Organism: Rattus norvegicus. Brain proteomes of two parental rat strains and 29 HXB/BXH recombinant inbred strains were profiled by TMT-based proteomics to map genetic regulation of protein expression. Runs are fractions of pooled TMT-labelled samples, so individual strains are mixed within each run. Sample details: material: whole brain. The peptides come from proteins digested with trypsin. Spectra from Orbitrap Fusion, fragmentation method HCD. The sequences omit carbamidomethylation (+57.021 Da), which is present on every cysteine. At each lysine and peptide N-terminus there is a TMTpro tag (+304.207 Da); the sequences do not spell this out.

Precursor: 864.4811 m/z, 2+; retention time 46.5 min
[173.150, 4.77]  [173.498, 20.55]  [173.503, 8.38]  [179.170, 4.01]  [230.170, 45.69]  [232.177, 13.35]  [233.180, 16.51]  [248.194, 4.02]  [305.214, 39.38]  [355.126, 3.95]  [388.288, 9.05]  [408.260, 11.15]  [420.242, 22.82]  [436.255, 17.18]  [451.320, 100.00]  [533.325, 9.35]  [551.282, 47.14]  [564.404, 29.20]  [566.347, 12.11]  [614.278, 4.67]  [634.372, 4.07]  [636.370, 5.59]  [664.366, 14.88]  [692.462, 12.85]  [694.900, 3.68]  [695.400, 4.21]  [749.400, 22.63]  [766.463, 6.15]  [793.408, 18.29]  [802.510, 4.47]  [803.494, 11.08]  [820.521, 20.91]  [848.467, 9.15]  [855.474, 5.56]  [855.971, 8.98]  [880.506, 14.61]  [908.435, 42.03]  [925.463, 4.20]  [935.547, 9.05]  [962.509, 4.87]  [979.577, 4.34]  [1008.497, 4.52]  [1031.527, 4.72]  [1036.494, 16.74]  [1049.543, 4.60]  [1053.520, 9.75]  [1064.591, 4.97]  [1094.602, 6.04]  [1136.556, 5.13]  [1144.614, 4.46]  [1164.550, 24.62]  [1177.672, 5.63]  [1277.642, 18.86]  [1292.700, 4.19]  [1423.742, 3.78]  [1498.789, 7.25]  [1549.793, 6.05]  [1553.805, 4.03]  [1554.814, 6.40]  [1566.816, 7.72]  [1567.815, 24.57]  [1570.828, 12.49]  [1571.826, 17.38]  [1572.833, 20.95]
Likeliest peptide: MDLEDQQIK
Probability: 0.99
Modified residues: only the fixed ones | Molecular formula: C62[13C]14H128N14[15N]4O24S | Error: +3.2 ppm | Intensity explained: 55% | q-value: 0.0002 | Taxon: Rattus norvegicus | Order not shown by the fragments: none
Labelled peaks:
y1	451.320
b2	551.282
b5	908.435
intact tag	305.214
y2	564.404
b7	1164.550
y4	820.521
b8	1277.642
b4	793.408
b1	436.255
b6	1036.494
b3	664.366
y3	692.462
a1	408.260
y4-NH3	803.494
y5	935.547
p-NH3++	855.971
y7	1177.672
a3	636.370
p-H2O++	855.474
a7	1136.556
y6	1064.591
a6	1008.497
y4-H2O	802.510
y8	1292.700